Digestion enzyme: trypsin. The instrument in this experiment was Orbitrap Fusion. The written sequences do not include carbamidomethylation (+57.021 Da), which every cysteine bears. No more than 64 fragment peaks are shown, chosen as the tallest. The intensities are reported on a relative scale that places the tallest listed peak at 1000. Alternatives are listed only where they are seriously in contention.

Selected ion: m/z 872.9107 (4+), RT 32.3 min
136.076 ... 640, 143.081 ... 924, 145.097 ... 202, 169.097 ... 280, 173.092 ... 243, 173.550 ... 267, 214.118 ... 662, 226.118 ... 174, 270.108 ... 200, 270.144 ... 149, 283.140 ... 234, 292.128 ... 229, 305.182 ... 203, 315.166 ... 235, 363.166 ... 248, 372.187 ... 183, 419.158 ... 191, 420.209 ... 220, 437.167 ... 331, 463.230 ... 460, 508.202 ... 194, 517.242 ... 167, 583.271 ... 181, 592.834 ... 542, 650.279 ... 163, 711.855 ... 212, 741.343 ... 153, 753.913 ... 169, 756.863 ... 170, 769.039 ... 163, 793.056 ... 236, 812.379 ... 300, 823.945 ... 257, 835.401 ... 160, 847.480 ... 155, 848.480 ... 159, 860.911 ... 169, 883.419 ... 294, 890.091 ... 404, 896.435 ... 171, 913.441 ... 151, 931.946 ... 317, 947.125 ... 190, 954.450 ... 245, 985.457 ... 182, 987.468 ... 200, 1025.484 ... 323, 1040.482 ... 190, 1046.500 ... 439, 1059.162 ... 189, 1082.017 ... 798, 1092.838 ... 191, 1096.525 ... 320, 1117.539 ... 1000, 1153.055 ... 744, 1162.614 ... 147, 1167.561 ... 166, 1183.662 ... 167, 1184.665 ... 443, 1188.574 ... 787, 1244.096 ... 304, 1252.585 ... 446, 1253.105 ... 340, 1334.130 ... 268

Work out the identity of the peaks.
305.182 [y3], 420.209 [y4], 583.271 [y5], 741.343 [y7], 812.379 [y8], 883.419 [y9], 954.450 [y10], 1025.484 [y11], 1096.525 [y12], 1167.561 [y13], 756.863 [y16^2+], 860.911 [y18^2+], 896.435 [y19^2+], 931.946 [y20^2+], 1046.500 [y22^2+], 1082.017 [y23^2+], 1117.539 [y24^2+], 1153.055 [y25^2+], 769.039 [y25^3+], 1188.574 [y26^2+], 835.401 [y27^3+], 1334.130 [y28^2+], 913.441 [y29^3+], 947.125 [y30^3+], 985.457 [y31^3+], 143.081 [b2], 214.118 [b3], 315.166 [b4], 372.187 [b5], 650.279 [b7], 987.468 [y21-NH3^2+], 1244.096 [y27-NH3^2+], 517.242 [b6-H2O], 145.097 [int(AT-CO)], 173.092 [int(AT)], 292.128 [int(YQ)], 363.166 [int(AYQ)], 437.167 [int(TGYD)], 136.076 [imm Y]

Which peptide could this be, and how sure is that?
AAATGYDTAYQAAAATQAAHAHAHAAAAAASAYDASK
Estimated confidence: 99%

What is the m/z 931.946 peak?
The ion observed at m/z 931.946 is y20^2+. It represents the last 20 residues (AAHAHAHAAAAAASAYDASK), charge 2+.

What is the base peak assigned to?
The signal at m/z 1117.539 is annotated y24^2+: the last 24 residues (AATQAAHAHAHAAAAAASAYDASK), charge 2+.

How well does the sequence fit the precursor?
Error -0.1 ppm vs. calculated m/z 872.9108.

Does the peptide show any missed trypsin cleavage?
None present.